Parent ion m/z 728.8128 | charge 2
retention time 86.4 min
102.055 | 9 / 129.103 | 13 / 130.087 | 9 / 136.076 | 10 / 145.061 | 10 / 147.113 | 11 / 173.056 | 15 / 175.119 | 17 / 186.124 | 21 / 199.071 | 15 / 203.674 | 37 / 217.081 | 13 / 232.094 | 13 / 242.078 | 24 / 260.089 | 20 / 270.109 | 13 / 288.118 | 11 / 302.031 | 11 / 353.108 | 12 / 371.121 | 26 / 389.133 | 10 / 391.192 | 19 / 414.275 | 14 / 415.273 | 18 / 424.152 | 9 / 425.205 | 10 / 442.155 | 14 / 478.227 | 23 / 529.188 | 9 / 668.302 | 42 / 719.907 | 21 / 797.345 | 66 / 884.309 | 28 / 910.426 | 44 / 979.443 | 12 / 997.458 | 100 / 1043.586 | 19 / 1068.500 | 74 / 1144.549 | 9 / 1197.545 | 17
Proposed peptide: DGSEASLEW[Trp->Kynurenin]SSER - 90%
PTMs: oxidation to kynurenine on W9
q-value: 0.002
Protein match: Laminin subunit gamma-1 (LAMC1, P11047)
Location: 532-544
Observed mass: 1455.611 Da
Stretches of unproven order: D1-G2, S11-E12
Interpreted peaks:
ion	m/z
imm. E	102.055
a(2)	145.061
b(2)	173.056
y(1)	175.119
int SE-H2O	199.071
int SE	217.081
a(3)	232.094
b(3)-H2O	242.078
b(3)	260.089
int SEA-H2O	270.109
int SEA	288.118
b(4)-H2O	371.121
b(4)	389.133
y(3)	391.192
b(5)-H2O	442.155
y(4)	478.227
b(6)-H2O	529.188
y(5)	668.302
y(6)	797.345
y(7)	910.426
y(8)-H2O	979.443
y(8)	997.458
y(9)	1068.500
y(10)	1197.545

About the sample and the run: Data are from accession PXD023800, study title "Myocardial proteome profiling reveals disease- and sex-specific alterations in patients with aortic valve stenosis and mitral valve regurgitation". The sample was prepared from Homo sapiens. Left ventricular myocardial biopsies from patients with aortic valve stenosis, mitral valve regurgitation and healthy donor hearts were profiled by label-free proteomics to find disease- and sex-specific protein changes. Individual samples were measured on an Orbitrap Fusion, and a pooled reference peptide mix from all groups was measured on a Q Exactive HF-X. The sample: run type: pooled QC; method: Q Exactive HF-X, label-free data-dependent acquisition, unfractionated. The peptides result from digestion with trypsin. The technique used to fragment the peptides was HCD.